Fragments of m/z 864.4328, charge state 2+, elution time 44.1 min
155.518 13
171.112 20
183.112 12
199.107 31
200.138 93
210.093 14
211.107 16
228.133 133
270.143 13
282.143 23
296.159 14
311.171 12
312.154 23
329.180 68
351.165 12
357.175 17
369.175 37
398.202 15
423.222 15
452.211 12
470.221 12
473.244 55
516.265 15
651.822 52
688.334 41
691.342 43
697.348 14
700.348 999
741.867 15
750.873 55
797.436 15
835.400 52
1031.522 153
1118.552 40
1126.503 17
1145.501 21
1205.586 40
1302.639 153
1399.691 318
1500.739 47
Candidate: NITPPSSPVFGGTPGSGR [99%]
Modifications: none
Elemental formula: C75H118N22O25
Theoretical neutral mass: 1726.8638 Da
Error: -7.4 ppm
Matched intensity: 93%
Backbone bonds with an ion: 9 of 17
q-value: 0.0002
Protein match: Lamin-A-like isoform X2 (LOC116306100, A0A6P8IXY5)
Protein positions: 396-413
Order not fixed by the main ion series: N1-I2, P8-V9, G11-T13, P14-R18
Marked peaks:
y15++ 700.348
y15 1399.691
y11 1031.522
y14 1302.639
b2 228.133
a2 200.138
b3 329.180
y5 473.244
y16++ 750.873
y14++ 651.822
y9 835.400
y16 1500.739
y15-H2O++ 691.342
y8 688.334
y12 1118.552
y13 1205.586
int(PPSS) 369.175
int(TP) 199.107
b3-NH3 312.154
int(PPS) 282.143
int(TP-CO) 171.112
b2-NH3 211.107
y11++ 516.265
y16-H2O++ 741.867
int(TPP) 296.159
b7 697.348
b3-H2O 311.171

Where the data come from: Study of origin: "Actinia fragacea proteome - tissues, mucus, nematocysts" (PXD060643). The sample originates from Actinia fragacea. Recorded for this sample: extract: SDT buffer protein extract, trypsin digest. Cleaved with trypsin. The instrument in this experiment was Q Exactive HF; ions were fragmented by HCD.